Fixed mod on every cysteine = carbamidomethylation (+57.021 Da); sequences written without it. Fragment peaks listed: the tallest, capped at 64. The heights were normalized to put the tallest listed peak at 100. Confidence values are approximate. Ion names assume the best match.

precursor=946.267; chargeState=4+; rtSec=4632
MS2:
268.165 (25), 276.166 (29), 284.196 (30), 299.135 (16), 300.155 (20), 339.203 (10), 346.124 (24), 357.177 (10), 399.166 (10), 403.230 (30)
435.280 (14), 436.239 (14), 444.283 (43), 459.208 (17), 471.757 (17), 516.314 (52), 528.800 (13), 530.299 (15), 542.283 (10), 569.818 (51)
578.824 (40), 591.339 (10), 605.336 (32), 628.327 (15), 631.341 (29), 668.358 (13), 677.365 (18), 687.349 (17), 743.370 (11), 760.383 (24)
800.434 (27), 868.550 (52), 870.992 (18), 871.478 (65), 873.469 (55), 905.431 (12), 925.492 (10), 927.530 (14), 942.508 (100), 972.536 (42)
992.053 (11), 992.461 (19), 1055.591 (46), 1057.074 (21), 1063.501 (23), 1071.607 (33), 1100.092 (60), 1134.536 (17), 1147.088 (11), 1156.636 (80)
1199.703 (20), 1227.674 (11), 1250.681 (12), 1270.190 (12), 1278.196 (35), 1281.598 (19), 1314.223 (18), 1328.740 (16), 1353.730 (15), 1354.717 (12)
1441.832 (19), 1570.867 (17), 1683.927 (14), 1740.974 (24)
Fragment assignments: 284.196 internal IGL, 300.155 internal DIA, 346.124 internal SEE, 357.177 internal LQD, 403.230 y4, 436.239 b8 2+, 459.208 internal ISEE, 471.757 b9 2+, 516.314 y5, 569.818 b11-H2O 2+, 578.824 b11 2+, 605.336 b12-H2O 2+, 631.341 y6, 677.365 b14-H2O 2+, 687.349 b6, 760.383 y7, 800.434 b7, 870.992 y16 2+, 871.478 b8, 873.469 y8, 927.530 y17 2+, 942.508 b9, 972.536 y9, 992.053 y18 2+, 1055.591 b10, 1071.607 y10, 1100.092 y20 2+, 1156.636 b11, 1199.703 y11, 1227.674 b12, 1278.196 y24 2+, 1328.740 y12, 1353.730 b14-H2O, 1441.832 y13, 1570.867 y14, 1740.974 y16
Match: KAMLQDIAALTAGSVISEEIGLELEKVVLEDLGQAK
Est. probability: 0.99
Formula: C166H285N41O56S
Share of listed intensity explained: 70%
Bonds covered: 22 of 35
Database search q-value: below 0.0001

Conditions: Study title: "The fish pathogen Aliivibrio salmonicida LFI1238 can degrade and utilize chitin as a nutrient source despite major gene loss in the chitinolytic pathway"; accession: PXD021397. The sample originates from Aliivibrio salmonicida LFI1238. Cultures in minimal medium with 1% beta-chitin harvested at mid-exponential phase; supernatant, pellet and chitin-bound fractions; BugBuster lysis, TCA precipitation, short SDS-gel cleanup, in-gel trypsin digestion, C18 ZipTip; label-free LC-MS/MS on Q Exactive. Sample details: strain: LFI1238; medium: minimal medium with 1% beta-chitin as sole carbon source; time: mid-exponential phase. Proteolysis was carried out with trypsin. Data were collected with HCD fragmentation on Q Exactive.